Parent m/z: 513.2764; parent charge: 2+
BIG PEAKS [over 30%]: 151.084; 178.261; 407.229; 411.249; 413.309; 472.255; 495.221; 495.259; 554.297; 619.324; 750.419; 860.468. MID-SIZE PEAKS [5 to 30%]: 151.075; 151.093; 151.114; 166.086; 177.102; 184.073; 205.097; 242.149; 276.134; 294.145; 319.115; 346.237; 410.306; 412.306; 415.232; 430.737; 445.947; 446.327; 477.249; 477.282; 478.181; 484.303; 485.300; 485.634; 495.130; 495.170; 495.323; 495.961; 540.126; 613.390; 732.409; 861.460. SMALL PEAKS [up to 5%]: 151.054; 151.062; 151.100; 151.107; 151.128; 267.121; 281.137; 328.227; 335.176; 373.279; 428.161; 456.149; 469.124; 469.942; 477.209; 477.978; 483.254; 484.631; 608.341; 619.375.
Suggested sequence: GFAPVFLQF (prob. 0.99)
Monoisotopic mass: 1024.5382 Da
Mass error: +0.0 ppm
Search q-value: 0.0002
Species: Homo sapiens
Observed mass: 1024.538 Da
Fragment annotation:
| m/z | ion |
|---|---|
| 166.086 | y1 |
| 177.102 | a2 |
| 205.097 | b2 |
| 242.149 | internal LQ |
| 276.134 | b3 |
| 294.145 | y2 |
| 407.229 | y3 |
| 415.232 | internal FAPV |
| 472.255 | b5 |
| 554.297 | y4 |
| 619.324 | b6 |
| 732.409 | b7 |
| 750.419 | y6 |
| 860.468 | b8 |

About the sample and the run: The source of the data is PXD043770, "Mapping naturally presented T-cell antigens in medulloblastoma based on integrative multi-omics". The sample was obtained from Homo sapiens. Experimental condition: material: brain tumor tissue; clinical group: medulloblastoma; extract: HLA class I immunoprecipitation (W6/32). Sample preparation did not include digestion with a protease. The mass spectrometer used was Orbitrap Fusion Lumos, with CID as the fragmentation method.